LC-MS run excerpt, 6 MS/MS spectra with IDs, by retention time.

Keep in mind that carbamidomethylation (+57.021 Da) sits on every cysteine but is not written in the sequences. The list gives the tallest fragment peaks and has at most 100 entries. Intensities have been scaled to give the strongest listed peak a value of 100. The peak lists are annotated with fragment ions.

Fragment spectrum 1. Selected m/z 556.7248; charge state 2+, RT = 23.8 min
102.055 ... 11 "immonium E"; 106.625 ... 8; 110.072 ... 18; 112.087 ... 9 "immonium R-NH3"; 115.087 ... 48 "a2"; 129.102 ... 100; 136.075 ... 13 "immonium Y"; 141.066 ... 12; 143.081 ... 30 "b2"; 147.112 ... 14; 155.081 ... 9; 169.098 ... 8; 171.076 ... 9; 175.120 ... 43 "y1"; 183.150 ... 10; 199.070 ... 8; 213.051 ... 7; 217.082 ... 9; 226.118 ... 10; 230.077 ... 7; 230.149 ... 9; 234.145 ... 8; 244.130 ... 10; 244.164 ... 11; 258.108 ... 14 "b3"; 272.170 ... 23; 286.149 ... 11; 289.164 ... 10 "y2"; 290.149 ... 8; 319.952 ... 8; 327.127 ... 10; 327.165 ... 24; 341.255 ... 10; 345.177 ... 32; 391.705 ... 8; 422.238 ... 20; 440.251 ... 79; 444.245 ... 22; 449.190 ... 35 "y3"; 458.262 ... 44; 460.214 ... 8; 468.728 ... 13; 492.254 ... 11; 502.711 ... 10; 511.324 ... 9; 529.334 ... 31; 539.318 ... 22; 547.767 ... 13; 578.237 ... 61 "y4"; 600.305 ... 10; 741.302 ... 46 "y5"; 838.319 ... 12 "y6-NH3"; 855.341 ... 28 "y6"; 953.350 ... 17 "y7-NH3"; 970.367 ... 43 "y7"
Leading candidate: AADNYECNR
Confidence in the match: 99%

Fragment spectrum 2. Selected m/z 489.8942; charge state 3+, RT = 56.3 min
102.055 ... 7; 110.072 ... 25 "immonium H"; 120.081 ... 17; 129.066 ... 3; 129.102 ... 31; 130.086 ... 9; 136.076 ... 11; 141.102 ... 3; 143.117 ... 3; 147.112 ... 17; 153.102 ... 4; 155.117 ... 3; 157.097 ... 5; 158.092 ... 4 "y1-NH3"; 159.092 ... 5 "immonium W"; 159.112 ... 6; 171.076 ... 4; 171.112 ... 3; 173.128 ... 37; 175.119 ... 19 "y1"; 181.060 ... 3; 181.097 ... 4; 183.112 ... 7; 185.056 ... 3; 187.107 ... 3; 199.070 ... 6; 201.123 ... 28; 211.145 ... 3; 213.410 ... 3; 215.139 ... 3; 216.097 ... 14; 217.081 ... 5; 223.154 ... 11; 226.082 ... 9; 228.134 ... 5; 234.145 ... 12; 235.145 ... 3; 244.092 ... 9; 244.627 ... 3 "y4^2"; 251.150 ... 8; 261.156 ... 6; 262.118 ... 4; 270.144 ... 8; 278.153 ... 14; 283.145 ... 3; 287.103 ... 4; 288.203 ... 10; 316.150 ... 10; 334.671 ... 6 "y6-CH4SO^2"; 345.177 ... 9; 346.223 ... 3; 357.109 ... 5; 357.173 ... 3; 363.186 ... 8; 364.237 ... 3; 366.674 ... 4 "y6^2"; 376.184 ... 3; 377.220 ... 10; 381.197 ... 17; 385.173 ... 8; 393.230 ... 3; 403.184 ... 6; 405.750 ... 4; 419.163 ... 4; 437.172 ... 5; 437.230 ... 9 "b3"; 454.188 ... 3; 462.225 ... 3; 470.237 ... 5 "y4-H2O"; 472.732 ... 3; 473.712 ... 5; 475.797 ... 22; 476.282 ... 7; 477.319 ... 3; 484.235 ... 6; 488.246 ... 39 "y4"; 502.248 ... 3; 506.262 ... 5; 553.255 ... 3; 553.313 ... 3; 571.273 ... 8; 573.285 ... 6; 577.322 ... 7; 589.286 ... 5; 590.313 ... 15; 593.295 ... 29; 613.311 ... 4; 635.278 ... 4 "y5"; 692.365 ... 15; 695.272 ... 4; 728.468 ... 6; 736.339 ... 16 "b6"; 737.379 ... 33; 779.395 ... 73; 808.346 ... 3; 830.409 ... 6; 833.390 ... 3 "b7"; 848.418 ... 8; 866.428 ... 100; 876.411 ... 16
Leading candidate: WLHPSDPM[Oxidation]PTDR
Confidence in the match: 90%
Probable co-eluting peptide: ISSVSEVMK [z=2] - y1 147.112, b2 201.123, y2 278.153, y3 377.220, y4 506.262, y5 593.295, y6 692.365, y7 779.395, y8 866.428

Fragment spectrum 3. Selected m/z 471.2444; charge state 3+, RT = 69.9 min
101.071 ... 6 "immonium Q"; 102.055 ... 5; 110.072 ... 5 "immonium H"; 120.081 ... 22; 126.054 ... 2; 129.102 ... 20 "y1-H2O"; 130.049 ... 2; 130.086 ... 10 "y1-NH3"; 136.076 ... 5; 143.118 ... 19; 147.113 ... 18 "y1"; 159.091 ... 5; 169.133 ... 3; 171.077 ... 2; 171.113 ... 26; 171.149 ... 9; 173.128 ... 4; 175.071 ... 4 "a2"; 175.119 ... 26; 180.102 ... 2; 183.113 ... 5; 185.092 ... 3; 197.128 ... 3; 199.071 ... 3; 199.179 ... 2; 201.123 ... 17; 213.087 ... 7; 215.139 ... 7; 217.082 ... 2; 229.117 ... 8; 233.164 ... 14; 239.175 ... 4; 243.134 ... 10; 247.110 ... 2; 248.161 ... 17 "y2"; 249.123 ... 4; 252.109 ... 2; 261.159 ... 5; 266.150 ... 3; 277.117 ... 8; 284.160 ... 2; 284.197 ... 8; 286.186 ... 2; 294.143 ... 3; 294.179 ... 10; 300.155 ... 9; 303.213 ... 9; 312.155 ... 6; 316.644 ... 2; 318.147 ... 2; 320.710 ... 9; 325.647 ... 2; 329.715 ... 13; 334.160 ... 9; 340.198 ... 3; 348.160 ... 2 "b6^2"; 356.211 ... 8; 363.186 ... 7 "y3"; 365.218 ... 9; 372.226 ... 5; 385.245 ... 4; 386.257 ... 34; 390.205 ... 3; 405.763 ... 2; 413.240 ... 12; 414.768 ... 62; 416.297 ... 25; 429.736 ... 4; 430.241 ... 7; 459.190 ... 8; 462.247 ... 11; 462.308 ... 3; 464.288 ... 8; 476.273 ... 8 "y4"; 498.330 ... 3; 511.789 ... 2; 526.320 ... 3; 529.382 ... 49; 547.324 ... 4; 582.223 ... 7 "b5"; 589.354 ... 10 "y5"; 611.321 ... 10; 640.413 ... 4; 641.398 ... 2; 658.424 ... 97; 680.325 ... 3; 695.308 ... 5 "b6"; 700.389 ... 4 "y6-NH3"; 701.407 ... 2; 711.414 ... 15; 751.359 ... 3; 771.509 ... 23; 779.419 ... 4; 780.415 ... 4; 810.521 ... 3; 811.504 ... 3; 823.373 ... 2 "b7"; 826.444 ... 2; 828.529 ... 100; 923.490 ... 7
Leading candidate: DSNHQLQLLDTK
Confidence in the match: 90%
Probable co-eluting peptide: LFEVPDPNKPQK [z=3] - b2 261.159, y3 372.226, b3 390.205, y6 711.414, y7 826.444, y8 923.490

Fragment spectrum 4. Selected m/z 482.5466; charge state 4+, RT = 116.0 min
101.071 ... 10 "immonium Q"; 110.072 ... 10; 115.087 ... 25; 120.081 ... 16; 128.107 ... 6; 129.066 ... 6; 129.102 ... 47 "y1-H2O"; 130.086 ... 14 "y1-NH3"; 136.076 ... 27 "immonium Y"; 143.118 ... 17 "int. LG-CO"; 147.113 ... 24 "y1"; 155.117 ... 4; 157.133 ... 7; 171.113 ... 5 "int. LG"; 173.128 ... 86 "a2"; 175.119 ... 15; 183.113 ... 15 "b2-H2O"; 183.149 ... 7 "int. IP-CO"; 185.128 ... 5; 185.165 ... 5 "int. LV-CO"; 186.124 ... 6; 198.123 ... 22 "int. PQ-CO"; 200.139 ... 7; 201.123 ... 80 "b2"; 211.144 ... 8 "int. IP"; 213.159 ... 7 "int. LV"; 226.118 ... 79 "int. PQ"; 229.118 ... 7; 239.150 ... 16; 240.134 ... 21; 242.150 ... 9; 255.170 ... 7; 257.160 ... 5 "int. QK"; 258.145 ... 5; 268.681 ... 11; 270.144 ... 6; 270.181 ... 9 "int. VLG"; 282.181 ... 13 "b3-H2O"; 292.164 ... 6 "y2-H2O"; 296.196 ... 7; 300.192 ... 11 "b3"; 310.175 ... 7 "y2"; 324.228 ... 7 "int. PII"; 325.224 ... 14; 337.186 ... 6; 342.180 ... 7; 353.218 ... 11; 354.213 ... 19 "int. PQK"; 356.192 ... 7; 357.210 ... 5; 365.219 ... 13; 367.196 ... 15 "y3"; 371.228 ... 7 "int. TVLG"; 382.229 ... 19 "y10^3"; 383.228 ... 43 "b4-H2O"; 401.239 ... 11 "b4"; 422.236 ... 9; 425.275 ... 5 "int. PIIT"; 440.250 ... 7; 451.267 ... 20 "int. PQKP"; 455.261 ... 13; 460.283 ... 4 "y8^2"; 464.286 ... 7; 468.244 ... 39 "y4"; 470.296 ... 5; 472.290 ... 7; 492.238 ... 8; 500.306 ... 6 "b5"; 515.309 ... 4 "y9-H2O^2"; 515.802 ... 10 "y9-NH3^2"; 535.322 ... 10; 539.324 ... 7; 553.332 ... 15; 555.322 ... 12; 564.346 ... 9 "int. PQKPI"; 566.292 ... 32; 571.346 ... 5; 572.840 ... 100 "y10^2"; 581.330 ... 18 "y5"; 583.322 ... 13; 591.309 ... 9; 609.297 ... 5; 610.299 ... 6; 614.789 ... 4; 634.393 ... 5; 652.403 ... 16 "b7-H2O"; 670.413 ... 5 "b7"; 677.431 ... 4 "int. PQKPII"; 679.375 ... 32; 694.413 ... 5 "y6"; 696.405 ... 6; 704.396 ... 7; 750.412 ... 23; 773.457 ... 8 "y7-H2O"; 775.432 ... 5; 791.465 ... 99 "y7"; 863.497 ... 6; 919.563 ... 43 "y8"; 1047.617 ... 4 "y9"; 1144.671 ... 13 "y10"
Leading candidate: SLVTVLGIPQKPIITGYK
Confidence in the match: 99%

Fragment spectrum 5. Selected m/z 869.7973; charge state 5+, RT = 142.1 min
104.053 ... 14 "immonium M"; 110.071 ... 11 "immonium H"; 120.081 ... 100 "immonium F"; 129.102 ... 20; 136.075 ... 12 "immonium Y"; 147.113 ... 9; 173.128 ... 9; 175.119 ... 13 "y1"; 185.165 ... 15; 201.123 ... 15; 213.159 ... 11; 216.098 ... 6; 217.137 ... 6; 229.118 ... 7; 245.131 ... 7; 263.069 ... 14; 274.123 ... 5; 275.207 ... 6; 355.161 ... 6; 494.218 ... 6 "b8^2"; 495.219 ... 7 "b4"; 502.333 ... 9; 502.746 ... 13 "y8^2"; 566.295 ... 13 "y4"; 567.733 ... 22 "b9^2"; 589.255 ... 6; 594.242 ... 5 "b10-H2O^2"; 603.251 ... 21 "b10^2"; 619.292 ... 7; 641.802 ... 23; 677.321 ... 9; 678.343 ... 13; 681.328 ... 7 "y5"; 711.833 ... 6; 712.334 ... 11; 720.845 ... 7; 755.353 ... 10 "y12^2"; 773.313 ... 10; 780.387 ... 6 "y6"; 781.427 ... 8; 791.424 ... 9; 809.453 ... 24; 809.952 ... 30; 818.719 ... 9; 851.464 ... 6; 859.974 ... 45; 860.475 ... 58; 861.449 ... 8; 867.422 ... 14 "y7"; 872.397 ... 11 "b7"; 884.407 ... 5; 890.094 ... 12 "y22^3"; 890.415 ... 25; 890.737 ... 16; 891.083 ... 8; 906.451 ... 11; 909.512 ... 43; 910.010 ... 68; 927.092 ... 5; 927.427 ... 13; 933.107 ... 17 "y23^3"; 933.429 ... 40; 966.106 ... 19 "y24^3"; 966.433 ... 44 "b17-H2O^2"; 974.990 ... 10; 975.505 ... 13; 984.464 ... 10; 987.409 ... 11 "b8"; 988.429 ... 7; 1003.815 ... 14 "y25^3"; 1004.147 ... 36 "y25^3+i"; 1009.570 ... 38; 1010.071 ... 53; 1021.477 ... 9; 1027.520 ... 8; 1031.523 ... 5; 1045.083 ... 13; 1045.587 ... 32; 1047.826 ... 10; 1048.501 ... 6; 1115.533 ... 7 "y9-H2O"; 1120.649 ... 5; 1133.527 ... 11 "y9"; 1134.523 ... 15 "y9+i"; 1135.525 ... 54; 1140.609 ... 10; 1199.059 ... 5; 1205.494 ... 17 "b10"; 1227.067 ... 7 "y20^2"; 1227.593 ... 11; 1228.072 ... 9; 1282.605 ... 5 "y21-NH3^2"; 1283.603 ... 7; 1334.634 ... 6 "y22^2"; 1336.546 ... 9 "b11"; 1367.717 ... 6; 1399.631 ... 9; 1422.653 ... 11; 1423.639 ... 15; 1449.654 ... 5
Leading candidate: ELHDMFVDM[Oxidation]AMLVESQGEMIDRIEYNVEHSVDYVER
Confidence in the match: 98%

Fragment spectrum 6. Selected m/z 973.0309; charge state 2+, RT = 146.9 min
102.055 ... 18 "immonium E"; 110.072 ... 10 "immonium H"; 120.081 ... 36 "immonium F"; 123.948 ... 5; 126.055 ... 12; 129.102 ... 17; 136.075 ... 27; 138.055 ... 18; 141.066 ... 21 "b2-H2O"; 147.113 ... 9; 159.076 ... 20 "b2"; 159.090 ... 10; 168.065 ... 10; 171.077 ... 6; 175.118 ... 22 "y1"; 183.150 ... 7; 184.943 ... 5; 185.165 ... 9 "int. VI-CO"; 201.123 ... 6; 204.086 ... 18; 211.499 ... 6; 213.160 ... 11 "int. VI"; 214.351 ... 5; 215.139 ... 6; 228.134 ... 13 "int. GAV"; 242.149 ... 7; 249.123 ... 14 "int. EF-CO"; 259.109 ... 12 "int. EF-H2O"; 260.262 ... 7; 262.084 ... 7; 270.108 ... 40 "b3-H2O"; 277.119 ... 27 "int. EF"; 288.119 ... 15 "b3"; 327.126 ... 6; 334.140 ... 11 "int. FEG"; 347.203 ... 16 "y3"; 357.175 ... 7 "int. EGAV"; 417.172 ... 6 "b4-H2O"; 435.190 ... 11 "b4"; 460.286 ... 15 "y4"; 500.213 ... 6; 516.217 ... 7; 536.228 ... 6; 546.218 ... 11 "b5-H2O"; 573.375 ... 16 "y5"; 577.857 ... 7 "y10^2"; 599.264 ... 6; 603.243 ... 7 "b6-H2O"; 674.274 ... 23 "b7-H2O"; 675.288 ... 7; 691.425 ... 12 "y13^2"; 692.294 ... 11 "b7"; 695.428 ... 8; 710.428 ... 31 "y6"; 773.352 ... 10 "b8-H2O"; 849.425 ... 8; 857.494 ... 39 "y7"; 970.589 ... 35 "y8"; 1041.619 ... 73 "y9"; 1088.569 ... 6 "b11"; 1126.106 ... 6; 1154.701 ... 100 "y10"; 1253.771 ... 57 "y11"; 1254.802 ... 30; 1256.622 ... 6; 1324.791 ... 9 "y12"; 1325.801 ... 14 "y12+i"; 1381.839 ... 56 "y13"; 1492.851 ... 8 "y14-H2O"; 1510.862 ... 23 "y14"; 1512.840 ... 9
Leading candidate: GTEFEGAVIALFHLLATR
Confidence in the match: 99%

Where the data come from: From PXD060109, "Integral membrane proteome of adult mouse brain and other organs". The specimen is from Mus musculus. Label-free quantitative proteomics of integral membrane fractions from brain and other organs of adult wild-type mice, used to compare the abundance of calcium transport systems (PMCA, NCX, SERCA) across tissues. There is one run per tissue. Conditions of this sample: genotype: wild type; material: forebrain; extract: integral membrane fraction (carbonate-extracted); time: adult. enzyme=trypsin.